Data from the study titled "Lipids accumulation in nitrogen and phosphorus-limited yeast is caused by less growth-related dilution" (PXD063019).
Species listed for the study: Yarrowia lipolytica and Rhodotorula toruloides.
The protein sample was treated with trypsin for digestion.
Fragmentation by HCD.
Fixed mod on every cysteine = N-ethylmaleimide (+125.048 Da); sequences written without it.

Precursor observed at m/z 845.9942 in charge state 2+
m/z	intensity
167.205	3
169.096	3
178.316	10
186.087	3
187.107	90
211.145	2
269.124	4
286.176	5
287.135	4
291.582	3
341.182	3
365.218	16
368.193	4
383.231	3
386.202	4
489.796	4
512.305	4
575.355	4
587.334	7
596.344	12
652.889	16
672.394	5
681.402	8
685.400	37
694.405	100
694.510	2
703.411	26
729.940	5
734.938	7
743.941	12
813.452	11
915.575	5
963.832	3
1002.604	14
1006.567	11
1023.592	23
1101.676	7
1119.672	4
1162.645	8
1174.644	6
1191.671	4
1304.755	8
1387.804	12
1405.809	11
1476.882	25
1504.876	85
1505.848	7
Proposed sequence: QGTVSALRPLPALTVPA (99%)
Chemical formula: C76H131N21O22; Precursor error: -2.3 ppm; Matched intensity: 76%; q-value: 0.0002; Precursor neutral mass: 1689.974 Da; Peptide ends: one end was not made by the enzyme; Order taken from the database: Q1-G2, S5-R8, P9-L10, P11-A12, P16-A17
Ion assignments: b14-H2O(2+) 694.41, y2 187.11, b15 1504.88, b14(2+) 703.41, a15 1476.88, b10 1023.59, b13(2+) 652.89, b14-H2O 1387.80, b12(2+) 596.34, b15-H2O(2+) 743.94, b10-NH3 1006.57, b14 1405.81, b8 813.45, b13 1304.76, b12-H2O(2+) 587.33, b12-NH3 1174.64, y3 286.18, b12 1191.67, b3-H2O 269.12, b4-H2O 368.19, b3 287.14, b4 386.20, b10(2+) 512.31, y2-H2O 169.10, internal PALT 383.23, b2 186.09, internal PL 211.15